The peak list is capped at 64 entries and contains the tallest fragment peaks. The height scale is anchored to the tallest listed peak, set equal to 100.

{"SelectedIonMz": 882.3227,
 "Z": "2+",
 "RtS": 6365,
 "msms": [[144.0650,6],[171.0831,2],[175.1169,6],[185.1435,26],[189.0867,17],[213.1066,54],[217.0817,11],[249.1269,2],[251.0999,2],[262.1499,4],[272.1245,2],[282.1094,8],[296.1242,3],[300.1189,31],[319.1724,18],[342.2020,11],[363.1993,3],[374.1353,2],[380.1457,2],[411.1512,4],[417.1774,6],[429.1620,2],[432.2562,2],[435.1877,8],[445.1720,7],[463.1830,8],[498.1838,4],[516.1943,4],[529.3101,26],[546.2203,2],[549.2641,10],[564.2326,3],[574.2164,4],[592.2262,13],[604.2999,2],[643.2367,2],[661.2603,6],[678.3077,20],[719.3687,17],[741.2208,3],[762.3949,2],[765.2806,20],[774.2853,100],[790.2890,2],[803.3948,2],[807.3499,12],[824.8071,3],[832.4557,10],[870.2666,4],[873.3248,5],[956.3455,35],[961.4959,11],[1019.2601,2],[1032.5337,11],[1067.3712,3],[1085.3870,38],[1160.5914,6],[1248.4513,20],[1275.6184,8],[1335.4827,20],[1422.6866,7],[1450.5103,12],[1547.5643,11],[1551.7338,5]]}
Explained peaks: 175.1169 y1, 262.1499 y2, 319.1724 y3, 432.2562 y4, 529.3101 y5, 678.3077 y6, 807.3499 y7, 956.3455 y8, 1085.3870 y9, 1248.4513 y10, 1335.4827 y11, 1450.5103 y12, 1547.5643 y13, 774.2853 y13(2+), 824.8071 y14(2+), 217.0817 b2, 429.1620 b4, 516.1943 b5, 1067.3712 y9-18, 765.2806 y13-18(2+), 296.1242 b3-18, 411.1512 b4-18, 498.1838 b5-18, 790.2890 b7-18, 189.0867 a2, 873.3248 parent-18(2+), 282.1094 internal PDS-18, 300.1189 internal PDS, 380.1457 internal SYE, 463.1830 internal PDSY, 592.2262 internal PDSYE, 741.2208 internal PDSYEC[Methylthio]
Ranking:
1. DTPDSYEC[Methylthio]EC[Methylthio]PIGSR (confidence 99%)
PTMs: methylthio (MMTS) blocking on C8 and methylthio (MMTS) blocking on C10
Backbone bonds with an ion: 14 of 14
Precursor neutral mass: 1762.631 Da

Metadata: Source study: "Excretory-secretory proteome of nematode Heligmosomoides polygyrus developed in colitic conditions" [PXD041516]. The sample is from Heligmosomoides polygyrus bakeri. Sample details: material: excretory-secretory products; time: L4 stage (6 days post infection). The digest was prepared with trypsin. The measurements were made on LTQ Orbitrap Elite.